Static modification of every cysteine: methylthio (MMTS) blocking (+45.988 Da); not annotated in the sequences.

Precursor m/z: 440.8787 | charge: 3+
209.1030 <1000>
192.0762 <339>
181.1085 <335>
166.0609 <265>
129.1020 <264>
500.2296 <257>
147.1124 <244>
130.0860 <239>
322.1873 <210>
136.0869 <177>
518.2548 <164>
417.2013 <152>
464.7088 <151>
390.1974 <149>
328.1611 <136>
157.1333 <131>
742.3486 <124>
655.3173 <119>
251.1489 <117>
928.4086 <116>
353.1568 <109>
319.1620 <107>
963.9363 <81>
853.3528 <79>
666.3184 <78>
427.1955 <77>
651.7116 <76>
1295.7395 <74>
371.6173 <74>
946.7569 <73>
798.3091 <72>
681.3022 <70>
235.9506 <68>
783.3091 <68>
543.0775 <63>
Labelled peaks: 129.10 [y1-H2O], 130.09 [y1-NH3], 147.11 [y1], 181.11 [a2], 209.10 [b2], 251.15 [int(HL)], 319.16 [y3], 322.19 [b3], 328.16 [y6(2+)], 353.16 [int(SHQ)], 390.20 [y4], 417.20 [y12(3+)], 427.20 [y8-H2O(2+)], 464.71 [y9(2+)], 500.23 [y10(2+)], 518.25 [y5], 655.32 [y6], 666.32 [b7], 742.35 [y7], 928.41 [y9]
Candidate: AHLAGESHQAGDK, probability 99%
Elemental formula: C54H85N19O20
Share of listed intensity explained: 71%
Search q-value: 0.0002
Precursor neutral mass: 1319.614 Da
Termini: one end was not made by the enzyme
Residues the ladder does not order: G5-E6, G11-D12

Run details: In terms of species, the sample is from Marchantia polymorpha. The proteins had been digested by trypsin. The spectra come from Orbitrap Exploris 480, and fragmentation was by HCD.